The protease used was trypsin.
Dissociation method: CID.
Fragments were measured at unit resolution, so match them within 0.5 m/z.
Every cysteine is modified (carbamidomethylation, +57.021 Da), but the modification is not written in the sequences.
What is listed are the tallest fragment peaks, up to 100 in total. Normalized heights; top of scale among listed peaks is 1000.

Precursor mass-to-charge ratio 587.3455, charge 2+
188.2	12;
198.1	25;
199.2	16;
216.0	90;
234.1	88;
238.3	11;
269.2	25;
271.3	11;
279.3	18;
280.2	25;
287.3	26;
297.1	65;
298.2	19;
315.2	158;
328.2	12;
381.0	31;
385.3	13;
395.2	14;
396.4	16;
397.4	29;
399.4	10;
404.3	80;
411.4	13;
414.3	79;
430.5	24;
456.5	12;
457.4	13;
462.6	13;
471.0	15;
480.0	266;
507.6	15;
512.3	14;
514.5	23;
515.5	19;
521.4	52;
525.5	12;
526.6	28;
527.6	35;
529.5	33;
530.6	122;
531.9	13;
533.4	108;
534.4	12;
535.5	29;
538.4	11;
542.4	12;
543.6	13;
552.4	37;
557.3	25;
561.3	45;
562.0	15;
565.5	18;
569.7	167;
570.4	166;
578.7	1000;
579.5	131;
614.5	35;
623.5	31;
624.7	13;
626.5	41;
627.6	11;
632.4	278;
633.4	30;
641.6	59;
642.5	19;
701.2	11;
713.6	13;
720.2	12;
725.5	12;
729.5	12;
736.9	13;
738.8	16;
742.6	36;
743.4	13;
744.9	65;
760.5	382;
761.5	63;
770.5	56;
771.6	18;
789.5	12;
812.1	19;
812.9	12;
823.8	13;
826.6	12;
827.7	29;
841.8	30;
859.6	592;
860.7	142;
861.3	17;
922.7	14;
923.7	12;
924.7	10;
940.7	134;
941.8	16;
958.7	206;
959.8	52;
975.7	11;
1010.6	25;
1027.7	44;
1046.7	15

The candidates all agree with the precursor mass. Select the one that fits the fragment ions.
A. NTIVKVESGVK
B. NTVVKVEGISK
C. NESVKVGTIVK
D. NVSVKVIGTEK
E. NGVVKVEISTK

The answer is B.

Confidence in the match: 99%
Matched peaks: 234.1 -> y(2), 404.3 -> y(4), 533.4 -> y(5), 632.4 -> y(6), 760.5 -> y(7), 381.0 -> y(7)++, 859.6 -> y(8), 430.5 -> y(8)++, 958.7 -> y(9), 480.0 -> y(9)++, 530.6 -> y(10)++, 315.2 -> b(3), 414.3 -> b(4), 641.6 -> b(6), 770.5 -> b(7), 827.7 -> b(8), 1027.7 -> b(10), 614.5 -> y(6)-H2O, 198.1 -> b(2)-H2O, 397.4 -> b(4)-NH3, 623.5 -> b(6)-H2O, 1010.6 -> b(10)-NH3, 287.3 -> a(3), 940.7 -> b(9) or y(9)-H2O, 578.7 -> prec-H2O++, 534.4 -> y(5) isotope, 624.7 -> b(6)-H2O isotope, 633.4 -> y(6) isotope, 642.5 -> b(6) isotope, 761.5 -> y(7) isotope, 771.6 -> b(7) isotope, 860.7 -> y(8) isotope, 959.8 -> y(9) isotope